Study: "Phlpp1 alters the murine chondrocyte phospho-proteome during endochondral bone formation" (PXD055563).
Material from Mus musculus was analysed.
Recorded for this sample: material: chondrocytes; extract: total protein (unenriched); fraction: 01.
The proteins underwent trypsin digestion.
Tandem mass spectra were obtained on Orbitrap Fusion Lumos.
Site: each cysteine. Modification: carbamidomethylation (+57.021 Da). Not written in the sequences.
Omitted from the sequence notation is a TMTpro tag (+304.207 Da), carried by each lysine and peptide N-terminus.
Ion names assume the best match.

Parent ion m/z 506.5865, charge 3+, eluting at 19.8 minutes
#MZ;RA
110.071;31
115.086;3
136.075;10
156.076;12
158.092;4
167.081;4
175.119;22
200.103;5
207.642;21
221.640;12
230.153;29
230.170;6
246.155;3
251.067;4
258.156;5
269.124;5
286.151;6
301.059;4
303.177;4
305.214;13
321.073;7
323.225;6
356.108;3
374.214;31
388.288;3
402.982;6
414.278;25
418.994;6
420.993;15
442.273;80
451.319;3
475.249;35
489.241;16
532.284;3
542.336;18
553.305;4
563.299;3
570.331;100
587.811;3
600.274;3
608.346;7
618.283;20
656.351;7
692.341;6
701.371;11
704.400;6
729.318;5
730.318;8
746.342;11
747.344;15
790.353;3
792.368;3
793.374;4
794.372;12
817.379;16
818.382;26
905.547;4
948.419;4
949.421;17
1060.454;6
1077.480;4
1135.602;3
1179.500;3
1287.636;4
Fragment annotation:
y1 +R	175.119
y2 +Q	303.177
y3 +A	374.214
y4 +D	489.241
y5 +E	618.283
y6 +Q	746.342
y7 +A	817.379
y8 +M	948.419
b1 +H	442.273
b1++	221.640
b2 +Q	570.331
b3 +M	701.371
y1-NH3	158.092
y2-NH3	286.151
y5-H2O	600.274
y6-NH3	729.318
b2-NH3	553.305
a1	414.278
a2	542.336
internal AQ	200.103
immonium H	110.071
tag ion	305.214
Sequence: HQMAQEDAQR 99%
Mods: only the fixed ones; Formula: C55[13C]7H101N19[15N]2O21S; Mass error: -0.0 ppm; Explained intensity: 57%; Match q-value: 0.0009; Neutral mass: 1516.738 Da; Peptide ends: one end was not made by the enzyme